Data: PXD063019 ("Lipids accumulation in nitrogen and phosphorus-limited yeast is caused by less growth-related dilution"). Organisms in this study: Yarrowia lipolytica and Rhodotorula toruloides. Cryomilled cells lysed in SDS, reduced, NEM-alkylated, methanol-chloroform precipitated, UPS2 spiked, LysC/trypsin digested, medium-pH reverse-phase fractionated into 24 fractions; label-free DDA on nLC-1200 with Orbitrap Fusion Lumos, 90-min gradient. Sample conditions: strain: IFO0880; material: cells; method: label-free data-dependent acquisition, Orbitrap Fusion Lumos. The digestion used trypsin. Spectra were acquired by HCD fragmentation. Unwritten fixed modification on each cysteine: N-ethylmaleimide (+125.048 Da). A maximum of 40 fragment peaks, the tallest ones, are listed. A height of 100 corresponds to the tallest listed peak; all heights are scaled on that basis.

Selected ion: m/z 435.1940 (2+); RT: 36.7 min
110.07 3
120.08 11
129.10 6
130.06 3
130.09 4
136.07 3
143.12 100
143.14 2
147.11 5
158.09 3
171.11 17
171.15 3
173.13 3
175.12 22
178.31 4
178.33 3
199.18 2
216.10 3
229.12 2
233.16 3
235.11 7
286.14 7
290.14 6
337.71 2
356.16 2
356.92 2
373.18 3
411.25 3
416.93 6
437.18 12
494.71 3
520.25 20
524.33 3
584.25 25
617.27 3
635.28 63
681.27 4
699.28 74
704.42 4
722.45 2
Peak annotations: y1 175.12; y2 290.14; y3 437.18; y4 584.25; y5 699.28; b2 171.11; b3 286.14; y1-NH3 158.09; y3-CH4SO 373.18; y4-CH4SO 520.25; y5-CH4SO 635.28; y5-H2O 681.27; a2 143.12; LD internal 229.12; immonium F 120.08
Peptide matches: {"GLDFM[Oxidation]DR": "99%"}
Modifications: oxidation on M5 | Formula: C36H56N10O13S | Precursor mass error: -1.7 ppm | Share of listed intensity explained: 81% | Order not fixed by the main ion series: G1-L2